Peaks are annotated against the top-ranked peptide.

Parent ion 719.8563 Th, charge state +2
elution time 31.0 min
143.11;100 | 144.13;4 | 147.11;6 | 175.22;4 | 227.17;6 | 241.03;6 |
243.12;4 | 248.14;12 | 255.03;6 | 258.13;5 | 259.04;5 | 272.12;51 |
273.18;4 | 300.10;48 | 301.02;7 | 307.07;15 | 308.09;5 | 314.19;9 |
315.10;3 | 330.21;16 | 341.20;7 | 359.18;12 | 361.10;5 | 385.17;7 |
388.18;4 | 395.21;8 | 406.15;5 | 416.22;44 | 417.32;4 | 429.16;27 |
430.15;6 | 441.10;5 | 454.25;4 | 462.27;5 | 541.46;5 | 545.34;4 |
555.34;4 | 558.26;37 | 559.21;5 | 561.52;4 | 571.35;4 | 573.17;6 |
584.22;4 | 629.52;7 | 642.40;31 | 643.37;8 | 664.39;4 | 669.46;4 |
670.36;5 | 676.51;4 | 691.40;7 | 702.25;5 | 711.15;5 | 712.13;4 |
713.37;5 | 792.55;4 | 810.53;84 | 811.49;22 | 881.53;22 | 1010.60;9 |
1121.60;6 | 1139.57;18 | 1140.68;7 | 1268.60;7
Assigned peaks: y1 = 147.11 | y2 = 248.14 | y4 = 416.22 | y5 = 545.34 | y6 = 642.40 | y7 = 713.37 | y8 = 810.53 | y9 = 881.53 | y10 = 1010.60 | y11 = 1139.57 | y12 = 1268.60 | b2 = 300.10 | b3 = 429.16 | b4 = 558.26 | y11-H2O = 1121.60 | a1 = 143.11 | a2 = 272.12 | y4 isotope = 417.32 | b3 isotope = 430.15 | b4 isotope = 559.21 | y6 isotope = 643.37 | y8 isotope = 811.49 | y11 isotope = 1140.68
Candidate peptides: {"(cam)-IEEEAPAPEPATK": "85%"}
PTMs: carbamidomethylation on the N-terminus
Chemical formula: C62H99N15O24
Monoisotopic mass: 1437.6987 Da
Mass error: -0.5 ppm
Explained intensity: 70%
Backbone bonds with an ion: 11 of 12
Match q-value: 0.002
From protein: MucR family transcriptional regulator (BK022_02285, A0A1S1PA01)
Residues: 142-154
Measured neutral mass: 1437.698 Da

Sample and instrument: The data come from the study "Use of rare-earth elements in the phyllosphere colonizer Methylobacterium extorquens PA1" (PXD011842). The sample under study is from Methylorubrum extorquens PA1. Sample conditions: strain: PA1; material: bacterial cells. Proteins were proteolysed with trypsin. Mass spectrometer Orbitrap Fusion, fragmentation HCD. The fragment scans are low resolution (about ±0.5 m/z).